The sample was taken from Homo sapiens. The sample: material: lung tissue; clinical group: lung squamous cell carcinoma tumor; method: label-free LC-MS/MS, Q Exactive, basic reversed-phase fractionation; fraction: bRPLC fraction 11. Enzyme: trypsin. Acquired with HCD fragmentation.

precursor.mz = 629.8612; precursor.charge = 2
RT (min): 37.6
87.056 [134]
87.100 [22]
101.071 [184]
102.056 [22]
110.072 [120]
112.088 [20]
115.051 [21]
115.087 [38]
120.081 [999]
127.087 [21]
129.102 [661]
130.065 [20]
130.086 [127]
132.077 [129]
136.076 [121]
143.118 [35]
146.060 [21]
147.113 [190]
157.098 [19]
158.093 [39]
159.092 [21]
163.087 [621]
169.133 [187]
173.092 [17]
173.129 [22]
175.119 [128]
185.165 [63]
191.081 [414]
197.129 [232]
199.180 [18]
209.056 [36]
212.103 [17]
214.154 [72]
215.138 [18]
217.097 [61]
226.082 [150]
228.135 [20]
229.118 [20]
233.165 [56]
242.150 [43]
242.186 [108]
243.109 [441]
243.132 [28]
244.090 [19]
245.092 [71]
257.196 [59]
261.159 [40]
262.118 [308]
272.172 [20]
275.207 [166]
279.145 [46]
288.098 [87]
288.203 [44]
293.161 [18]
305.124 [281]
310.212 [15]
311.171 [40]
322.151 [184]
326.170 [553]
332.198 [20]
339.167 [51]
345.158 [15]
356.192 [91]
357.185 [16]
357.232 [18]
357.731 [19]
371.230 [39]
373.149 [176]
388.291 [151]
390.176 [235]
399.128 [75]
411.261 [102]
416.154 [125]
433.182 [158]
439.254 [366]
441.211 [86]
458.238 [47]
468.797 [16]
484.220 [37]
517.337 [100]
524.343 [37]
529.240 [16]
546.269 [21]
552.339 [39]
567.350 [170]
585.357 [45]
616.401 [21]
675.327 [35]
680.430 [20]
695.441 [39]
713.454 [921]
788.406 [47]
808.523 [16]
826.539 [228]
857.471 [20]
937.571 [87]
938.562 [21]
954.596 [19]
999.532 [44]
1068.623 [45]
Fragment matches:
147.113	y1
275.207	y2
388.291	y3
517.337	y4
616.401	y5
713.454	y6
357.232	y6++
826.539	y7
954.596	y8
191.081	b1
305.124	b2
433.182	b3
546.269	b4
129.102	y1-H2O
130.086	y1-NH3
257.196	y2-H2O
695.441	y6-H2O
808.523	y7-H2O
937.571	y8-NH3
468.797	y8-H2O++
288.098	b2-NH3
416.154	b3-NH3
529.240	b4-NH3
163.087	a1
169.133	internal-PV-CO
197.129	internal-PV
214.154	internal-QL-CO
215.138	internal-EL-CO
229.118	internal-VE
242.150	internal-QL
242.186	internal-LK
243.109	internal-NQ
243.132	internal-EL
310.212	internal-LPV
326.170	internal-PVE
356.192	internal-NQL
371.230	internal-ELK
439.254	internal-LPVE
567.350	internal-PVELK
87.056	immonium N
101.071	immonium Q
102.056	immonium E
120.081	immonium F
Candidates, best first:
1) [+43.0058]-FNQLPVELKK (prob. 99%)
Calculated mass: 1257.7081 Da | Error: -0.2 ppm | Bond coverage: 9 of 9 | Species: Homo sapiens | Measured neutral mass: 1257.708 Da